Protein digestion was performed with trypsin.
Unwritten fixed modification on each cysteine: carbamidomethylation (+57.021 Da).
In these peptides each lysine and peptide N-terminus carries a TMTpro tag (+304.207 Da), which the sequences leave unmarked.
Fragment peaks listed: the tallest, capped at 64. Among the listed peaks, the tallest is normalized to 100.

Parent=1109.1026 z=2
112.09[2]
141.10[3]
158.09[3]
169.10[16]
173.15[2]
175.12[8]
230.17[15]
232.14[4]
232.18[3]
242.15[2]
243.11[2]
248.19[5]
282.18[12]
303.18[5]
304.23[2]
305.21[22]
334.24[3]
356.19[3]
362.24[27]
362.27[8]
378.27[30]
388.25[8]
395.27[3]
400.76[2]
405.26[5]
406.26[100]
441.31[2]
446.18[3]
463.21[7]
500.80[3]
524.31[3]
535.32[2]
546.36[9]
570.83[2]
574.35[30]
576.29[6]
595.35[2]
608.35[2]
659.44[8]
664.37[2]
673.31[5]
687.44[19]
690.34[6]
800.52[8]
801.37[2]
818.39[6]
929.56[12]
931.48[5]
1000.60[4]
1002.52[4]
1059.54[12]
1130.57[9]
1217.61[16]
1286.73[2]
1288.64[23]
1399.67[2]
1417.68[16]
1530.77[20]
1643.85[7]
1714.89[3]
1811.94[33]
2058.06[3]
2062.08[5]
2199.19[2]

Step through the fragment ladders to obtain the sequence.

Taking the precursor at m/z 1109.1026 with its charge of 2+, we get a neutral mass of 2216.191 Da.

Reading the y ions from the C-terminus, with water plus a proton (19.018) as the start:
y1 175.12: +156.10 = R
y2 232.14: +57.02 = G
y3 303.18: +71.04 = A
y4 463.21: +160.03 = C(+57.02)
y5 576.29: +113.08 = L/I
y6 690.34: +114.05 = N
y7 818.39: +128.05 = Q
y8 931.48: +113.09 = L/I
y9 1002.52: +71.04 = A
y10 1059.54: +57.02 = G
y11 1130.57: +71.03 = A
y12 1217.61: +87.04 = S
y13 1288.64: +71.03 = A
y14 1417.68: +129.04 = E
y15 1530.77: +113.09 = L/I
y16 1643.85: +113.08 = L/I
y17 1714.89: +71.04 = A
y18 1811.94: +97.05 = P
Last y ion to MH+: 405.26 = T with the terminal +304.21

b-ion series, N-terminus onward, starting at 1.007 (a proton):
b1 406.26: +405.25 = T with the terminal +304.21
b3 574.35: +168.09 = perhaps A + P (order unknown)
b4 687.44: +113.09 = L/I
b5 800.52: +113.08 = L/I
b6 929.56: +129.04 = E
b7 1000.60: +71.04 = A
b ion 1286.73: +286.13 = a gap, left open

The match is the peptide TPAILEASAGAIQNLCAGR. Its calculated mass is 2216.191 Da. Note that the steps do not separate L from I.

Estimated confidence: very high, 99%
Peak annotations: [(112.09, "Imm-R-NH3"), (141.10, "internal PA-CO"), (158.09, "y1-NH3"), (169.10, "internal PA"), (175.12, "y1"), (232.14, "y2"), (242.15, "internal IQ"), (243.11, "internal QN"), (282.18, "internal PAI"), (303.18, "y3"), (305.21, "whole tag"), (356.19, "internal IQN"), (378.27, "a1"), (395.27, "internal PAIL"), (406.26, "b1"), (446.18, "y4-NH3"), (463.21, "y4"), (524.31, "internal PAILE"), (546.36, "a3"), (574.35, "b3"), (576.29, "y5"), (595.35, "internal PAILEA"), (659.44, "a4"), (673.31, "y6-NH3"), (687.44, "b4"), (690.34, "y6"), (800.52, "b5"), (801.37, "y7-NH3"), (818.39, "y7"), (929.56, "b6"), (931.48, "y8"), (1000.60, "b7"), (1002.52, "y9"), (1059.54, "y10"), (1130.57, "y11"), (1217.61, "y12"), (1286.73, "b11"), (1288.64, "y13"), (1399.67, "y14-H2O"), (1417.68, "y14"), (1530.77, "y15"), (1643.85, "y16"), (1714.89, "y17"), (1811.94, "y18")]